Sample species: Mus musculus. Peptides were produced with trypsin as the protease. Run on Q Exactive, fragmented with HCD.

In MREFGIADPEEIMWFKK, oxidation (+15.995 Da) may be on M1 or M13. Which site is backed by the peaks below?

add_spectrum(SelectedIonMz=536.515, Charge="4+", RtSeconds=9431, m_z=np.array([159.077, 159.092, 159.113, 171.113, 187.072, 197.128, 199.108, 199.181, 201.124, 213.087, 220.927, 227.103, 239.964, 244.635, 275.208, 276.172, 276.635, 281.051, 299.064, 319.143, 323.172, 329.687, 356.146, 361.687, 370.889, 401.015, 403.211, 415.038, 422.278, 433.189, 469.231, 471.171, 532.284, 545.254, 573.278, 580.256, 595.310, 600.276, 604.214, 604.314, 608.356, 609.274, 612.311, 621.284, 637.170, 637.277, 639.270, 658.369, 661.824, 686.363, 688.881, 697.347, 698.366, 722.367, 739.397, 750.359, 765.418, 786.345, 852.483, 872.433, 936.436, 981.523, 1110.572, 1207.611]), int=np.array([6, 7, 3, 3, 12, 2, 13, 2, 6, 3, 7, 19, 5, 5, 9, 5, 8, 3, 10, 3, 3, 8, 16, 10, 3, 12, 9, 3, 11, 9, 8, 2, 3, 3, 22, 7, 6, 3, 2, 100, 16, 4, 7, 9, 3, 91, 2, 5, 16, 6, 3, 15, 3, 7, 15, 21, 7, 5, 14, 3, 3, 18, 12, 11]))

Compatible with y9++ at 604.314, b5 at 637.277 and b6 at 750.359: M1. Not compatible: M13. The modification resides on M1; written in full, M(+15.99)REFGIADPEEIMWFKK.

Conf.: 0.99
Annotation: y2 (275.208) | y3 (422.278) | y4 (608.356) | y5 (739.397) | y6 (852.483) | y7 (981.523) | y8 (1110.572) | y9 (1207.611) | y9++ (604.314) | y9+++ (403.211) | y10++ (661.824) | y11++ (697.347) | b3 (433.189) | b4 (580.256) | b5 (637.277) | b5++ (319.143) | b6 (750.359) | y5-NH3 (722.367) | y5-NH3++ (361.687) | y9-H2O++ (595.310) | b5-CH4SO (573.278) | b6-CH4SO (686.363) | b8-CH4SO (872.433) | internal AD-CO (159.077) | internal GI (171.113) | internal AD (187.072) | internal PE-CO (199.108) | internal DP (213.087) | internal PE (227.103) | internal FK (276.172) | internal PEE (356.146) | internal PEEI (469.231) | internal DPEE (471.171) | W immonium (159.092)